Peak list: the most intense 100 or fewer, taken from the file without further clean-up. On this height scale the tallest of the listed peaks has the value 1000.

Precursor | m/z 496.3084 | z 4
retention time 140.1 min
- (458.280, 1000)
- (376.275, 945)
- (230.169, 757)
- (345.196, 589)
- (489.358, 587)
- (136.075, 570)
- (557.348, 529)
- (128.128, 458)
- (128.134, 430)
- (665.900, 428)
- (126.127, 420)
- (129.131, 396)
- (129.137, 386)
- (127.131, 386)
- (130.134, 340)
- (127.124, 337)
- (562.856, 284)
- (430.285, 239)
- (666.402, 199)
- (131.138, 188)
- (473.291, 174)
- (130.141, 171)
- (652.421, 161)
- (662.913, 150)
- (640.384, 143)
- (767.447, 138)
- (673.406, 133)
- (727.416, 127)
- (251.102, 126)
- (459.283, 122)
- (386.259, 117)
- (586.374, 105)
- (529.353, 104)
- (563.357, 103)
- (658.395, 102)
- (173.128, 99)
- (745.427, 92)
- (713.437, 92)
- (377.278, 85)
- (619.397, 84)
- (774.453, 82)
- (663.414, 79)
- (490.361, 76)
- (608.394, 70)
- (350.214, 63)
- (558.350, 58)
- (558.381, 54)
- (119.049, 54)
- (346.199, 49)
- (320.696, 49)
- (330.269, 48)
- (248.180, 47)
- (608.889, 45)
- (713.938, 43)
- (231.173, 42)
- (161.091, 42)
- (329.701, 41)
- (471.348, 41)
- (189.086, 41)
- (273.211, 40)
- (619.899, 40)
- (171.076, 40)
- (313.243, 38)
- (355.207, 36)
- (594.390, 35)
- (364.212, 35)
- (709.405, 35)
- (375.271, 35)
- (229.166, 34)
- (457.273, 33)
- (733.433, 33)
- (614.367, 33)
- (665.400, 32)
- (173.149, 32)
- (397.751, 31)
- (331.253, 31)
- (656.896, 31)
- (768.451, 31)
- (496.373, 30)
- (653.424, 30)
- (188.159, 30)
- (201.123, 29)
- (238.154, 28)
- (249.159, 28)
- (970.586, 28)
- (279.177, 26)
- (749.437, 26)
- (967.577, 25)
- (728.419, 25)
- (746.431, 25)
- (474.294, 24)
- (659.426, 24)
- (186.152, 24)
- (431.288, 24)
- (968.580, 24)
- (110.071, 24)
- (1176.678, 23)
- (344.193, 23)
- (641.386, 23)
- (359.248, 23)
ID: (tmt)-DLVTSLK(tmt)DYIK(tmt) (99%)
Mods: a TMT 6/10/11-plex tag on the N-terminus, a TMT 6/10/11-plex tag on K7 and a TMT 6/10/11-plex tag on K11
Formula: C83[13C]12H159N16[15N]3O25
Error: -1.2 ppm
Bonds covered: 10 of 10
Protein: Prolyl 4-hydroxylase subunit alpha-1 (P4ha1, Q60715)
Protein positions: 37-47
Taxon: Mus musculus
Explained peaks: reporter at 126.127; reporter at 127.124; reporter at 127.131; reporter at 128.128; reporter at 128.134; reporter at 129.131; reporter at 129.137; reporter at 130.134; reporter at 130.141; reporter at 131.138; Y immonium at 136.075; internal TS-CO at 161.091; internal TS-H2O at 171.076; internal VT-CO at 173.128; internal TS at 189.086; internal VT at 201.123; whole tag at 230.169; whole tag isotope at 231.173; b1 at 345.196; b1 isotope at 346.199; y1-NH3 at 359.248; y1 at 376.275; y1 isotope at 377.278; a2 at 430.285; a2 isotope at 431.288; b2 at 458.280; b2 isotope at 459.283; y2-H2O at 471.348; internal K(tmt)D at 473.291; internal K(tmt)D isotope at 474.294; y2 at 489.358; y2 isotope at 490.361; a3 at 529.353; b3 at 557.348; b3 isotope at 558.350; internal SLK(tmt) at 558.381; y5++ at 562.856; y5++ isotope at 563.357; internal LK(tmt)D at 586.374; y6++ at 619.397; y6++ isotope at 619.899; b4-H2O at 640.384; b4-H2O isotope at 641.386; y3 at 652.421; y3 isotope at 653.424; b8-H2O++ at 656.896; b4 at 658.395; internal TSLK(tmt) at 659.426; y7++ at 662.913; y7++ isotope at 663.414; b8++ at 665.900; b8++ isotope at 666.402; internal SLK(tmt)D at 673.406; y8++ at 713.437; y8++ isotope at 713.938; b5-H2O at 727.416; b5-H2O isotope at 728.419; b5 at 745.427; b5 isotope at 746.431; y4-H2O at 749.437; y4 at 767.447; y4 isotope at 768.451

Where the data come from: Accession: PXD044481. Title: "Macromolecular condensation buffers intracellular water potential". The sample under study is from Mus musculus. Primary mouse lung fibroblasts were adapted for two weeks to different temperatures and medium osmolarities to study proteome and phosphoproteome adaptation to changes in water potential. Ten samples (five conditions in duplicate) were TMT-labelled, pooled and fractionated. Sample details: material: primary lung fibroblasts; tmt channels: control, hypoosmotic, hyperosmotic, low temperature, high temperature (duplicates) mixed in one run. Enzyme: trypsin. Instrument used: Q Exactive. Fragmentation used: HCD.